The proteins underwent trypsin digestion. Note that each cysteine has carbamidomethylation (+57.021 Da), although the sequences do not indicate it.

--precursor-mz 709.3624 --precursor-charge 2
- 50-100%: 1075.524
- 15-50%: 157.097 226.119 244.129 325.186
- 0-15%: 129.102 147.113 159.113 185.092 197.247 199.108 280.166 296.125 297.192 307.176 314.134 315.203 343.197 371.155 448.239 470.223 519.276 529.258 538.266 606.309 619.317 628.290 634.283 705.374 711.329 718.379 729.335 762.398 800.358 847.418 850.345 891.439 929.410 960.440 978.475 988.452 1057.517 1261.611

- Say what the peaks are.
  147.113 is y1+, 448.239 is y4+, 519.276 is y5+, 606.309 is y6+, 705.374 is y7+, 762.398 is y8+, 891.439 is y9+, 978.475 is y10+, 1075.524 is y11+, 538.266 is y11++, 157.097 is b2+, 244.129 is b3+, 343.197 is b4+, 1057.517 is y11-H2O+, 529.258 is y11-H2O++, 226.119 is b3-H2O+, 325.186 is b4-H2O+, 129.102 is a2+, 315.203 is a4+, 185.092 is int PS, 296.125 is int PSE-H2O, 314.134 is int PSE, 371.155 is int PSEG, 470.223 is int PSEGV

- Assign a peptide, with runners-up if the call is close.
  GVSVPSEGVSATAEK
Match confidence: very high, 99%
Competing matches: none found

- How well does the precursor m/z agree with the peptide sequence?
  Theoretical m/z 709.3621; mass error +0.4 ppm.